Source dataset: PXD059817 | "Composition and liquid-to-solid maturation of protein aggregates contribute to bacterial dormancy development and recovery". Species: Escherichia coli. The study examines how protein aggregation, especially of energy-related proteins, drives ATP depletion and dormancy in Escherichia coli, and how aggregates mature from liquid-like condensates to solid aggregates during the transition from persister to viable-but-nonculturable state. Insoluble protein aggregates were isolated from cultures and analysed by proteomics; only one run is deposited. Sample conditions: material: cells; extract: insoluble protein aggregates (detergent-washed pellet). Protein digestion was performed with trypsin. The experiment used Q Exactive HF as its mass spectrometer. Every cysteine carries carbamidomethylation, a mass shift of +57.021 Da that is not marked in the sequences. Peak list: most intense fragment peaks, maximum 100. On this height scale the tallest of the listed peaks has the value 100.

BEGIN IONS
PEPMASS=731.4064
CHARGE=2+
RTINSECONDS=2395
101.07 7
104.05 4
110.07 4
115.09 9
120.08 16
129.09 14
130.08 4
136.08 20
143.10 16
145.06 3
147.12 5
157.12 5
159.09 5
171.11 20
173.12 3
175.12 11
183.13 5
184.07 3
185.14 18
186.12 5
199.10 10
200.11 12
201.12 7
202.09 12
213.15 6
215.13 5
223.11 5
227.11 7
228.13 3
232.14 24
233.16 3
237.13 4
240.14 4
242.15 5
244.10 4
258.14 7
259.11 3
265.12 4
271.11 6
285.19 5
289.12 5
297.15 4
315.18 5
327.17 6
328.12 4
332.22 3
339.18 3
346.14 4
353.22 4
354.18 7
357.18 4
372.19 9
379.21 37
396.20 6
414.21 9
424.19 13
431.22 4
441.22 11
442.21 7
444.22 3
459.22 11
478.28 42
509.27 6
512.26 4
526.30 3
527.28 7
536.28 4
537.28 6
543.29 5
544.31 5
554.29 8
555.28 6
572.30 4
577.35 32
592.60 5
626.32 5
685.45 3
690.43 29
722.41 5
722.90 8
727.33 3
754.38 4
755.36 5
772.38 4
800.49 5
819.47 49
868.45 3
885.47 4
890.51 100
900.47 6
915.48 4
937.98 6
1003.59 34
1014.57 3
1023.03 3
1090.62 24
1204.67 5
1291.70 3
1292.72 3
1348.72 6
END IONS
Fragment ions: y1 at 175.12; y2 at 232.14; y3 at 379.21; y4 at 478.28; y5 at 577.35; y6 at 690.43; y7 at 819.47; y8 at 890.51; y9 at 1003.59; y10 at 1090.62; y11 at 1204.67; y12 at 1291.70; y13 at 1348.72; b2 at 171.11; b3 at 258.14; b4 at 372.19; b5 at 459.22; b6 at 572.30; b8 at 772.38; b9 at 885.47; b4-H2O at 354.18; b6-H2O at 554.29; b7-NH3 at 626.32; b8-NH3 at 755.36; a5 at 431.22; a6 at 544.31; precursor-H2O 2+ at 722.41; precursor-NH3 2+ at 722.90; GS internal at 145.06; imm F at 120.08
Suggested sequence: LGSNSLAELVVFGR (confident)
Share of listed intensity explained: 56%
Bond coverage: 13 of 13
Protein match: Fumarate reductase flavoprotein subunit (frdA, P00363)
Location: 392-405
Protein's organism: Escherichia coli
Precursor neutral mass: 1460.798 Da
Order not fixed by the main ion series: none